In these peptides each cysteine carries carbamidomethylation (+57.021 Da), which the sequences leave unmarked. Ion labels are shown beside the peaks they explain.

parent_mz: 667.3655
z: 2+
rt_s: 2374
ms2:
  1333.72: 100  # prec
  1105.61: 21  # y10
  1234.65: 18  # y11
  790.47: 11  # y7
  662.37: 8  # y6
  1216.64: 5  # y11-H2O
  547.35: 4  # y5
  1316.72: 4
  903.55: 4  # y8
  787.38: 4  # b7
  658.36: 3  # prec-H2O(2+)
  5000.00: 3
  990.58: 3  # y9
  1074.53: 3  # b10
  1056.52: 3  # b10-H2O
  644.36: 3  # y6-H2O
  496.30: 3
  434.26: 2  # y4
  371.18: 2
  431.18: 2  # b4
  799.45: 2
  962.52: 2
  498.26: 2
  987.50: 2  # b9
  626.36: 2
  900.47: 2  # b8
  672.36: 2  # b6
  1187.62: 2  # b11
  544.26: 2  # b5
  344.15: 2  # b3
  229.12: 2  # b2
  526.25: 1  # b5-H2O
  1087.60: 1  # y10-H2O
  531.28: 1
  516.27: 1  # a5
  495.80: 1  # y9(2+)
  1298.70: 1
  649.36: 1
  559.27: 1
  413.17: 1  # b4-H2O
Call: VEDSLKDLSSIK
P(correct): 0.65
Other candidates: VEDSIKDLSSIK [0.35]
I/L variants: identical fragment masses.
Observed mass: 1332.716 Da

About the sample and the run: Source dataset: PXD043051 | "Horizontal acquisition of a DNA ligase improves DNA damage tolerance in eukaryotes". The sample originates from Adineta vaga. Sample conditions: material: whole animal soluble protein extract. Digestion was done with trypsin. Data acquired on timsTOF Pro.